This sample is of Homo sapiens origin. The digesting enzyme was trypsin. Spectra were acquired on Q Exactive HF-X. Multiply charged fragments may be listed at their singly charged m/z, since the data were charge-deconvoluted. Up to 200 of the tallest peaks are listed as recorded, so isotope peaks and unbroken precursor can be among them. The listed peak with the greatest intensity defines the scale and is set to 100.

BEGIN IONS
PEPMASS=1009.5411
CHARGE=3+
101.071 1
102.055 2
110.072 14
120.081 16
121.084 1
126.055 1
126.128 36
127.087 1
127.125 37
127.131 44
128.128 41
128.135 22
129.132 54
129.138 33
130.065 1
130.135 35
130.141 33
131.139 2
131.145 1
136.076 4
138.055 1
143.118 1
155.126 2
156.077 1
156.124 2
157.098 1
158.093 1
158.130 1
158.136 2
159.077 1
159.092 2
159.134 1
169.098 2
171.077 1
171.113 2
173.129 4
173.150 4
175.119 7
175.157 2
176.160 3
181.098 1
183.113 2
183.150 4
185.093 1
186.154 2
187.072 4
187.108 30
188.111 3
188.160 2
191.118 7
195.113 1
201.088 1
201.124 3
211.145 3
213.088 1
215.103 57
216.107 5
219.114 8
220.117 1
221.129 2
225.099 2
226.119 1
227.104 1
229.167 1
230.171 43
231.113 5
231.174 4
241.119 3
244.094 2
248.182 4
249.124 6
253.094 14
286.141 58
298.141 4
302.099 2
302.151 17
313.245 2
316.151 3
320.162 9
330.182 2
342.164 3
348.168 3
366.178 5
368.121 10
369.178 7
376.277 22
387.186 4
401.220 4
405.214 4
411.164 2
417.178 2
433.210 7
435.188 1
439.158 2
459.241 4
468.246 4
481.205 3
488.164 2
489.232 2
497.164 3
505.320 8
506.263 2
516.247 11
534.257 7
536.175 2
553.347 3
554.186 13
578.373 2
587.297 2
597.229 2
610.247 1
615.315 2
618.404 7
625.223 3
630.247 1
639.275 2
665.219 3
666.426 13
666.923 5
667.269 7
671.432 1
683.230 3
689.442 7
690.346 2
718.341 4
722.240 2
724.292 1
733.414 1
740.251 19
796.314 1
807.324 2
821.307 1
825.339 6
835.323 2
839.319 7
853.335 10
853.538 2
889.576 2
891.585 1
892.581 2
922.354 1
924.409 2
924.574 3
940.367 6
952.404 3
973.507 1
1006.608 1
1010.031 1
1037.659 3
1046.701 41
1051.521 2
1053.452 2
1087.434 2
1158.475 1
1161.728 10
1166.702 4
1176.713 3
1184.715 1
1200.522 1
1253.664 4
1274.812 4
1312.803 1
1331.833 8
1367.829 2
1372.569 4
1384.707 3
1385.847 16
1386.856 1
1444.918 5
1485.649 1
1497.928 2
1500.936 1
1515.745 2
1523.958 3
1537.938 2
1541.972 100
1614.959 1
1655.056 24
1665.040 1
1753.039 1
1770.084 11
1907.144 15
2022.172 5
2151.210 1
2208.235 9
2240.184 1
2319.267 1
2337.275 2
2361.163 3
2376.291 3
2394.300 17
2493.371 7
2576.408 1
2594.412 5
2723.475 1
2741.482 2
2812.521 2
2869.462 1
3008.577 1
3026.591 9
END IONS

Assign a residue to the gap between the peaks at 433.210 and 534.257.
Observed difference: 101.047. Matching residue: threonine (T). Residue mass: 101.048.

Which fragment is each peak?
y1: 376.277
y2: 505.320
y3: 618.404
y4: 689.442
y5: 1046.701
y6: 1161.728
y7: 1274.812
y8: 1331.833
y8^2: 666.426
y9: 1444.918
y10: 1541.972
y11: 1655.056
y12: 1770.084
y13: 1907.144
y14: 2022.172
y15: 2151.210
y16: 2208.235
y17: 2337.275
y18: 2394.300
y19: 2493.371
y20: 2594.412
y21: 2741.482
y22: 2812.521
b2: 215.103
b3: 286.141
b4: 433.210
b5: 534.257
b7: 690.346
b13: 1372.569
b14: 1485.649
y4-H2O: 671.432
y10-H2O: 1523.958
y17-H2O: 2319.267
y18-H2O: 2376.291
y20-H2O: 2576.408
y21-H2O: 2723.475
b5-H2O: 516.247
b6-H2O: 615.315
a2: 187.108
a4: 405.214
a5: 506.263
internal VA-CO: 143.118
internal VG: 157.098
internal GE-CO: 159.077
internal VA: 171.113
internal TV-CO: 173.129
internal TV-H2O: 183.113
internal IP-CO: 183.150
internal GE: 187.072
internal AF-CO: 191.118
internal TV: 201.124
internal IP: 211.145
internal AF: 219.114
internal FT-CO: 221.129
internal DH-CO: 225.099
internal FT-H2O: 231.113
internal GEG: 244.094
internal FT: 249.124
internal DH: 253.094
internal GED: 302.099
internal AFT-H2O: 302.151
internal AFT: 320.162
internal HDI: 366.178
internal DHD: 368.121
internal TVGE: 387.186
internal GEDH: 439.158
internal DHDI: 481.205
internal EDHD: 497.164
internal PIGIDK[+229.1629]: 853.538
immonium E: 102.055
immonium H: 110.072
immonium F: 120.081
intact tag: 230.171
reporter ion: 126.128
reporter ion: 127.125
reporter ion: 127.131
reporter ion: 128.128
reporter ion: 128.135
reporter ion: 129.132
reporter ion: 129.138
reporter ion: 130.135
reporter ion: 130.141
reporter ion: 131.139
reporter ion: 131.145
immonium F isotope: 121.084
a2 isotope: 188.111
b2 isotope: 216.107
internal AF isotope: 220.117
intact tag isotope: 231.174
y8^2 isotope: 666.923

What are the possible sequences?
- DVAFTVGEGEDHDIPIGIDK[+229.1629]ALEK[+229.1629] (firm, 99%)

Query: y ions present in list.
y1, y2, y3, y4, y5, y6, y7, y8, y9, y10, y11, y12, y13, y14, y15, y16, y17, y18, y19, y20, y21 and y22.